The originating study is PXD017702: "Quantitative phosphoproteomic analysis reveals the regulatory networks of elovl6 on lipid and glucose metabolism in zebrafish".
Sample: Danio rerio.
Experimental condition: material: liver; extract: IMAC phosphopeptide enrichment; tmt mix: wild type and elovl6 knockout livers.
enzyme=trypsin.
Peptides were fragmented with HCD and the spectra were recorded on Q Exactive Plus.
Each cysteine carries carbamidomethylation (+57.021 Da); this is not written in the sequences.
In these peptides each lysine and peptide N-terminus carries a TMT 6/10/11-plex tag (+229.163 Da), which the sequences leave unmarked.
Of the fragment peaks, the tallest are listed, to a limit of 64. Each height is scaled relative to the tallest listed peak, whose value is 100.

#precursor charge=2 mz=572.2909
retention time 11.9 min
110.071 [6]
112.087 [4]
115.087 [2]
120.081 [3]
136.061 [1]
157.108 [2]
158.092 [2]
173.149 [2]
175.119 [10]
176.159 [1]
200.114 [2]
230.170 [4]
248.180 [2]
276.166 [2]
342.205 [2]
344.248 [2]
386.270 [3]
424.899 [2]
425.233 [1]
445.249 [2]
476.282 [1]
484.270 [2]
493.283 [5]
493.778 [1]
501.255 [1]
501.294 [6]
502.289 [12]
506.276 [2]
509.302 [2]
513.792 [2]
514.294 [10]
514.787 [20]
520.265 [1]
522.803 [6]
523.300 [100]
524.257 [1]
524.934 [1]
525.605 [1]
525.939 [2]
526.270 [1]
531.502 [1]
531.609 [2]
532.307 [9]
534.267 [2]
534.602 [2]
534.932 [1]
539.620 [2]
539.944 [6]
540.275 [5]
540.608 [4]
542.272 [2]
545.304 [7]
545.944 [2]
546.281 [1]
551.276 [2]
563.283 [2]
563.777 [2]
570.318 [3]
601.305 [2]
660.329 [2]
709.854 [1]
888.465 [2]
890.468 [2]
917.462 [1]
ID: RDS(ph)ISTR (confidence 98%)
Error: +2.1 ppm; Intensity explained: 51%; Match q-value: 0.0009; From protein: Type-2 angiotensin II receptor (agtr2, Q5CZS2); Protein's organism: Danio rerio; Neutral mass: 1142.567 Da; Order not shown by the fragments: I4-S5
Ions assigned: {"112.087": "R-NH3 immonium", "157.108": "y1-H2O", "158.092": "y1-NH3", "175.119": "y1", "230.170": "tag ion", "276.166": "y2", "342.205": "b4-H3PO4 2+", "386.270": "b1", "476.282": "y4", "484.270": "b2-NH3", "501.294": "b2", "523.300": "precursor-H3PO4 2+", "545.304": "y5-H3PO4", "563.283": "precursor-H2O 2+", "563.777": "precursor-NH3 2+", "570.318": "b3-H3PO4", "660.329": "y6-H3PO4"}